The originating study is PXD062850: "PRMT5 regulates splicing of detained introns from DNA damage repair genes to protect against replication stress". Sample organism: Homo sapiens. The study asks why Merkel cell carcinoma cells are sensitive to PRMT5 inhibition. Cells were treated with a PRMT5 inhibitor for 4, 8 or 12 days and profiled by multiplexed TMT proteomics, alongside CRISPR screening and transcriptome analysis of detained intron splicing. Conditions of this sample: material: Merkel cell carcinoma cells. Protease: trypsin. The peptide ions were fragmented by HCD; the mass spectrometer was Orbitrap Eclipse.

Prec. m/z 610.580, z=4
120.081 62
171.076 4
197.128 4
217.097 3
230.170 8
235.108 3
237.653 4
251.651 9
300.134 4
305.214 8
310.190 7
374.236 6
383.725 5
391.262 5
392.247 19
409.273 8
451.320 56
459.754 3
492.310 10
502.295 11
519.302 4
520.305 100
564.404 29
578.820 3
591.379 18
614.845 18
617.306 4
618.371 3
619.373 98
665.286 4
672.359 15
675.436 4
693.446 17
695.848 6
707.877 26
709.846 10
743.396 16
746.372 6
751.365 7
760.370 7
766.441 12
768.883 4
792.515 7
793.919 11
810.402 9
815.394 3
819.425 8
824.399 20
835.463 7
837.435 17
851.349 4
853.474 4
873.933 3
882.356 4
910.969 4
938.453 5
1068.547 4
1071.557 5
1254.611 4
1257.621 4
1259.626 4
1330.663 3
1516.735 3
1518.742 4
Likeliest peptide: [TMTpro]-SQVFSTAADGQTQVEIK[TMTpro] and a sodium ion in place of a proton (+21.982 Da), position not fixed by the fragments
Assignment confidence: 90%
From protein: Stress-70 protein, mitochondrial (HSPA9, P38646)
Residues: 469-485
Species: Homo sapiens
Neutral mass: 2438.291 Da
Interpreted peaks:
  120.08 imm(F)
  217.10 internal-FS-H2O
  235.11 internal-FS
  305.21 whole tag
  392.25 b(1)
  451.32 y(1)
  492.31 a(2)
  502.30 b(2)-H2O
  520.31 b(2)
  564.40 y(2)
  591.38 a(3)
  619.37 b(3)
  672.36 y(9)^2
  675.44 y(3)-H2O
  693.45 y(3)
  707.88 y(10)^2
  743.40 y(11)^2
  766.44 b(4)
  792.52 y(4)
  793.92 y(12)^2
  835.46 b(5)-H2O
  837.44 y(13)^2
  853.47 b(5)
  910.97 y(14)^2